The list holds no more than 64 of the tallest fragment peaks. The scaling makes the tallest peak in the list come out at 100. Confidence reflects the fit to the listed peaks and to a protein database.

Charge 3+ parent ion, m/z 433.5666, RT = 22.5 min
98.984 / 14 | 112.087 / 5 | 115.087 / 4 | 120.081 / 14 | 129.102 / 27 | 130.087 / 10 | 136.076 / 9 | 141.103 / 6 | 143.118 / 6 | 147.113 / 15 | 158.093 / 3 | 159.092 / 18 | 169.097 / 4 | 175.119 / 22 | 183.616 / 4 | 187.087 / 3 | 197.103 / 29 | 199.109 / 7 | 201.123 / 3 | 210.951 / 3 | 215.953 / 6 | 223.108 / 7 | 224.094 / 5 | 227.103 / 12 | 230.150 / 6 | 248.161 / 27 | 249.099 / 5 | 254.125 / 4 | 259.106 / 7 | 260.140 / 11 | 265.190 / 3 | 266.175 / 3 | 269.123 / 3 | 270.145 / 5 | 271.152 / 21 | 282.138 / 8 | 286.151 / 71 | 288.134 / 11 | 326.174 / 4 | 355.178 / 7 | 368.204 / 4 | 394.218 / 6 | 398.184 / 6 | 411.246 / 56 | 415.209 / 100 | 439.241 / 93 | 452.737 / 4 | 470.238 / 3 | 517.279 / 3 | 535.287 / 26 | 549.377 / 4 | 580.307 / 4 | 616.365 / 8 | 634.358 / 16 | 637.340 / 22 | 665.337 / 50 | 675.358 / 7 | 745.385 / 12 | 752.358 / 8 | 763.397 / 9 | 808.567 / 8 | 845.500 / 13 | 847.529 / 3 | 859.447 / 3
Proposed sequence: [Carbamidomethyl]-GRPAPEVTWTK
Posterior probability: 70%
Measured neutral mass: 1297.678 Da
Peak labels: 147.113 y(1); 248.161 y(2); 535.287 y(4); 634.358 y(5); 763.397 y(6); 271.152 b(2); 368.204 b(3); 439.241 b(4); 665.337 b(6); 129.102 y(1)-H2O; 130.087 y(1)-NH3; 230.150 y(2)-H2O; 517.279 y(4)-H2O; 745.385 y(6)-H2O; 254.125 b(2)-NH3; 260.140 b(5)-NH3^2; 411.246 a(4); 637.340 a(6); 112.087 imm(R-NH3); 159.092 imm(W)

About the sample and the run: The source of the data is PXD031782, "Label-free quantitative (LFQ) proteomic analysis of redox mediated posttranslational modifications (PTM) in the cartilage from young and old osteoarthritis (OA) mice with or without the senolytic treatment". Sample organism: Mus musculus. The study asks whether intra-articular senolytic treatment (UBX0101, a p53/MDM2 interaction inhibitor) changes oxidative post-translational modifications (advanced glycation and lipoxidation end products) and protein abundance in knee joint cartilage of young and aged mice with surgically induced osteoarthritis. Young (10 week) and aged (19 month) male mice received anterior cruciate ligament transection and then vehicle or UBX0101 injections, and cartilage proteins were analysed by label-free proteomics. The sample: strain: C57BL/6; material: knee joint cartilage; health: osteoarthritis (anterior cruciate ligament transection). Cleaved with trypsin. Measured on Q Exactive HF.